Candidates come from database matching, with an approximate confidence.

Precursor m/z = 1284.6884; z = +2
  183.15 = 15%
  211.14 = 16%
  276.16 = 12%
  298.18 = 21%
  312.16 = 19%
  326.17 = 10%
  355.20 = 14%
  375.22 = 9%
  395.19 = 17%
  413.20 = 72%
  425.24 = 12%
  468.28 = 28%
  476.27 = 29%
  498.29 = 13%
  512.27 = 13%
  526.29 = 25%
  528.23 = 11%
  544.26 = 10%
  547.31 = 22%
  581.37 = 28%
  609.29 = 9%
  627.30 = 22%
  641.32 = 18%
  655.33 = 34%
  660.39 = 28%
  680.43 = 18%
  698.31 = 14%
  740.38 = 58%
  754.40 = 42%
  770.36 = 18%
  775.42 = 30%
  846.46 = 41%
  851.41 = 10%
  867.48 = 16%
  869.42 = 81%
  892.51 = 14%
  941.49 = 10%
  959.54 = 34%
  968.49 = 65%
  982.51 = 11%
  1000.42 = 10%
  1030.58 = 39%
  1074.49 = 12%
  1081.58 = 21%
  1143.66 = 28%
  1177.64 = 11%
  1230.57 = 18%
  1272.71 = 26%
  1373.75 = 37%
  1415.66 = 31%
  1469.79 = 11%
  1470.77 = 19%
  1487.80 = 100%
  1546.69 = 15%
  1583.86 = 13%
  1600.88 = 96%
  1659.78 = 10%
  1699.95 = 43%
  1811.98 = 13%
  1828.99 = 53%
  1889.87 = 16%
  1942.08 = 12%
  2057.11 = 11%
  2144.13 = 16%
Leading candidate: VDPLSDIEVINTELALADLATVEK
Match probability: 99%
Calculated monoisotopic mass: 2567.3582 Da; Precursor mass error: +1.6 ppm; Intensity explained: 76%; Cleavages seen: 21 of 23; Organism: Cupriavidus necator; Precursor neutral mass: 2567.362 Da; Order taken from the database: V1-D2, E23-K24
Peak identities:
* 1487.80 = y(14)
* 1600.88 = y(15)
* 869.42 = b(8)
* 413.20 = int. DPLS
* 968.49 = b(9)
* 740.38 = b(7)
* 1828.99 = y(17)
* 1699.95 = y(16)
* 846.46 = y(8)
* 1030.58 = y(10)
* 1373.75 = y(13)
* 959.54 = y(9)
* 655.33 = int. PLSDIE
* 775.42 = y(7)
* 476.27 = y(4)
* 660.39 = y(6)
* 1143.66 = y(11)
* 1272.71 = y(12)
* 526.29 = int. PLSDI
* 627.30 = b(6)
* 547.31 = y(5)
* 1081.58 = b(10)
* 298.18 = int. PLS
* 1470.77 = y(14)-17
* 312.16 = b(3)
* 2144.13 = y(20)
* 211.14 = int. PL
* 183.15 = int. PL-28
* 1811.98 = y(17)-17
* 1583.86 = y(15)-17
* 512.27 = b(5)
* 276.16 = y(2)
* 425.24 = b(4)
* 1942.08 = y(18)
* 1469.79 = y(14)-18
* 1177.64 = y(22)^2+
* 2057.11 = y(19)
* 326.17 = int. DPL
* 851.41 = b(8)-18
* 375.22 = y(3)
* 609.29 = b(6)-18

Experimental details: The analysed material came from Cupriavidus necator H16. Digestion of the proteins employed trypsin. For these measurements the instrument was Q Exactive HF and fragmentation was done by HCD.